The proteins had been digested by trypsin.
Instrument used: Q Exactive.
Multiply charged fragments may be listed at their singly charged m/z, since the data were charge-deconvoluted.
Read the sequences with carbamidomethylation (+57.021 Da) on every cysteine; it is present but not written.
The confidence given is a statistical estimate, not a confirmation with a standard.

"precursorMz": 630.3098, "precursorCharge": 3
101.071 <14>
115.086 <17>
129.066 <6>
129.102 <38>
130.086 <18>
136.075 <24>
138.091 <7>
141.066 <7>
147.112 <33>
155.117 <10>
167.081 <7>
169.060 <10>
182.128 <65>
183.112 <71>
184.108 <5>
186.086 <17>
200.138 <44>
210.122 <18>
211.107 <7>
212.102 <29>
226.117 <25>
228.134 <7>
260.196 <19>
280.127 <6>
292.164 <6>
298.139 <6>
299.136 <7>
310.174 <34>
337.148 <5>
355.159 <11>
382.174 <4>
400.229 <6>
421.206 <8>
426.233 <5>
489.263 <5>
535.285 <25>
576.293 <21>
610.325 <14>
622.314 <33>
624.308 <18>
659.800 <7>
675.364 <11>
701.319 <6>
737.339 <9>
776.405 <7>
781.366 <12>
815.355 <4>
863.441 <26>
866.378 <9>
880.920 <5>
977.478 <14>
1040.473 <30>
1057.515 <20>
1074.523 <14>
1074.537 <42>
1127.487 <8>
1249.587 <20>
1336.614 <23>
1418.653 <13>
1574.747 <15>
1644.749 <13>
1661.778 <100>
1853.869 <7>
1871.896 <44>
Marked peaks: 147.11 is y1 +K; 310.17 is y2 +Y; 535.29 is y4 +PQ; 622.31 is y5 +S; 737.34 is y6 +D; 866.38 is y7 +E; 1418.65 is y12; 1574.75 is y14 +GV; 1661.78 is y15 +S; 880.92 is y16 2+ +V; 228.13 is b2 +QV; 129.10 is y1-H2O; 130.09 is y1-NH3; 292.16 is y2-H2O; 421.21 is y3-NH3; 701.32 is y12-NH3 2+; 1644.75 is y15-NH3; 210.12 is b2-H2O; 211.11 is b2-NH3; 298.14 is b3-NH3; 355.16 is b4-NH3; 610.33 is b6-NH3; 1249.59 is b12-H2O; 1336.61 is b13-H2O; 781.37 is b15-H2O 2+; 101.07 is a1; 200.14 is a2; 624.31 is precursor-H2O 3+; 184.11 is int(PN-CO); 186.09 is int(GQ); 212.10 is int(PN); 226.12 is int(PQ); 400.23 is int(SGVR); 136.08 is Imm-Y
Ranked matches: {"QVSGVRPNGQEDSPQYK": "high"}
Molecular formula: C79H125N25O29 | Theoretical neutral mass: 1887.9075 Da | Error: +0.0 ppm | Bonds covered: 10 of 16 | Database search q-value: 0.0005 | Precursor neutral mass: 1887.908 Da | Order not shown by the fragments: G4-V5, R6-Q10, P14-Q15